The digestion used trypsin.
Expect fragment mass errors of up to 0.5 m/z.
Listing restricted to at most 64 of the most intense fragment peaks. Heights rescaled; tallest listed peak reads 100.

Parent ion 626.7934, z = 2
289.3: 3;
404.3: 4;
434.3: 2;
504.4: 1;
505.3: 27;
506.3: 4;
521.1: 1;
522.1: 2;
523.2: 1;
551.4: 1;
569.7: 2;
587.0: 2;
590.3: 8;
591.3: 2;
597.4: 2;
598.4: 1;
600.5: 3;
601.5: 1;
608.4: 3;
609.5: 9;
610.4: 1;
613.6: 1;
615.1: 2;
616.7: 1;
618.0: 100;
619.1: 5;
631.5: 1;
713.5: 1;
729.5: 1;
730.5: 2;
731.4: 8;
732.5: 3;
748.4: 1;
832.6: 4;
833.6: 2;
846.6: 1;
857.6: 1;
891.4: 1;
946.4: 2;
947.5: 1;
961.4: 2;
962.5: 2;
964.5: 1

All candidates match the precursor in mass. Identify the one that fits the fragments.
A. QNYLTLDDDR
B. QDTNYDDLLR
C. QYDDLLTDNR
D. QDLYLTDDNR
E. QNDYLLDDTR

Which one? C, QYDDLLTDNR.

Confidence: 99%
Peak identities: {"y2+": 289.3, "y3+": 404.3, "y4+": 505.3, "y8+": 961.4, "b6-H2O+": 730.5, "b8-H2O+": 946.4, "p-H2O++": 618.0, "y4+ isotope": 506.3, "y8+ isotope": 962.5}